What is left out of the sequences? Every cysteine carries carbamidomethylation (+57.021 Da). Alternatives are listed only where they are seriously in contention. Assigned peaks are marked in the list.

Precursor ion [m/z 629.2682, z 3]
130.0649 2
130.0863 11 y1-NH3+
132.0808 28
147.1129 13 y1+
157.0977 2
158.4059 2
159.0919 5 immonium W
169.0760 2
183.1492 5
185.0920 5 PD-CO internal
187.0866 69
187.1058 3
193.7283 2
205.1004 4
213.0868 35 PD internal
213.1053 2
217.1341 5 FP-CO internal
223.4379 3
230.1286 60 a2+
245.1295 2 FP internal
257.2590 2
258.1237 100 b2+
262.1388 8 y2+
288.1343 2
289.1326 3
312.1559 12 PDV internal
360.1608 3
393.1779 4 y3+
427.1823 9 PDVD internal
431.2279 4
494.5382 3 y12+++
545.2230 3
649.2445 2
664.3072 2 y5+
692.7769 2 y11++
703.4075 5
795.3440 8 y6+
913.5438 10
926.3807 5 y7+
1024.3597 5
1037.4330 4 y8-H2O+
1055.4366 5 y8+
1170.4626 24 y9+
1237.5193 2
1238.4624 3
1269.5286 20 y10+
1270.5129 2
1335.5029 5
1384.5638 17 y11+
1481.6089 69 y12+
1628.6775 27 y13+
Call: AWFPDVDEMMRDMDK (99%)
Modified residues: none | Calculated mass: 1884.7845 Da | Mass error: -0.9 ppm | Bond coverage: 12 of 14 | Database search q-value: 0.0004 | Protein: Heat shock protein Hsp20 (hsp20-4, A0A060HNB5) | Stretches of unproven order: A1-W2, R11-D12

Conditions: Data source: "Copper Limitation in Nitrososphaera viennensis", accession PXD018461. The biological material was derived from Nitrososphaera viennensis EN76. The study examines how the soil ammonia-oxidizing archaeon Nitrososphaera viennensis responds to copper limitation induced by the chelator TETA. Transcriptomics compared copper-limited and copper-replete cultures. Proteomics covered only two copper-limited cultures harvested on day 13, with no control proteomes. Conditions of this sample: strain: EN76; material: cells; treatment: copper limitation (TETA chelator); time: 13 days; extract: TRIzol protein extract. Proteins were proteolysed with trypsin. Note that the instrument was Q Exactive Plus. The software merged each recognised isotope cluster into one peak at charge 1.